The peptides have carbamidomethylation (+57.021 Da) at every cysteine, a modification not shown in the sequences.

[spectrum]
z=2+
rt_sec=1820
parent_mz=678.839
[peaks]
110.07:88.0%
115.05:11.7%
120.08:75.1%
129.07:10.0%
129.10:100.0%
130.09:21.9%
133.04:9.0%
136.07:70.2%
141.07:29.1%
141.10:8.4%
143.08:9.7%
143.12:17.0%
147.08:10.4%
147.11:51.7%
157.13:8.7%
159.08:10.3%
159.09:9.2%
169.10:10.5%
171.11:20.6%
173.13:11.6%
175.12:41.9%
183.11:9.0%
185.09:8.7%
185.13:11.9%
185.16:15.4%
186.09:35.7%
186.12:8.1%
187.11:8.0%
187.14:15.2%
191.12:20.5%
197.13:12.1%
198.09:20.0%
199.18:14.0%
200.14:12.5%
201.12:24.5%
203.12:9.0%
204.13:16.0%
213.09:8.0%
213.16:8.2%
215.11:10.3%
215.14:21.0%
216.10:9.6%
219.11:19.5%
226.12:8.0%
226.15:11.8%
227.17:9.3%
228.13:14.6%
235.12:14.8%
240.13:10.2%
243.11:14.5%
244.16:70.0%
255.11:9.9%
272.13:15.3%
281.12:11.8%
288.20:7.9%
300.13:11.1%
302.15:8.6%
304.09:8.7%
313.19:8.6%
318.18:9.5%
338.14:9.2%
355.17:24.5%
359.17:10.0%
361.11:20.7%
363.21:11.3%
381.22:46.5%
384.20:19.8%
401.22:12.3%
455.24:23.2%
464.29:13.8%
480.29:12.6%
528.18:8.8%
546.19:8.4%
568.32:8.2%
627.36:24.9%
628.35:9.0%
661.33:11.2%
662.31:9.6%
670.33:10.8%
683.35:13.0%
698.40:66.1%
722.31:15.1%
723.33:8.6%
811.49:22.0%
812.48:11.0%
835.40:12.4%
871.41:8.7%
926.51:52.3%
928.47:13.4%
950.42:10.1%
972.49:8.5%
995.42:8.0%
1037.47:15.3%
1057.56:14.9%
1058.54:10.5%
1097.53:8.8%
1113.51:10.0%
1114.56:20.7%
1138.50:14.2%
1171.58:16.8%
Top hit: GGAGGMDIAFVHPK (confidence 99%)
Mods: none; Formula: C60H93N17O17S; Intensity explained: 49%; Stretches of unproven order: none
Peaks accounted for: y1 = 147.11, y2 = 244.16, y3 = 381.22, y4 = 480.29, y5 = 627.36, y6 = 698.40, y8 = 926.51, y10 = 1114.56, y11 = 1171.58, b2 = 115.05, b3 = 186.09, b4 = 243.11, b5 = 300.13, b7 = 546.19, b12 = 1113.51, y1-H2O = 129.10, y1-NH3 = 130.09, y2-H2O = 226.15, y3-H2O = 363.21, y8-NH3^2 = 455.24, y10-NH3 = 1097.53, b7-H2O = 528.18, a4 = 215.11, a5 = 272.13, p-NH3^2 = 670.33, GMD internal = 304.09, AFV internal = 318.18, GGMD internal = 361.11, FVH internal = 384.20, Imm-H = 110.07, Imm-F = 120.08

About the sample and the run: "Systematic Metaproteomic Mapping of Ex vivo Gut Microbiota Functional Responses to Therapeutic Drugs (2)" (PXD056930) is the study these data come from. Sample conditions: organism: human gut metagenome; material: feces (ex vivo cultured gut microbiota). Enzyme: trypsin. Spectra were recorded on Orbitrap Exploris 480 using HCD fragmentation.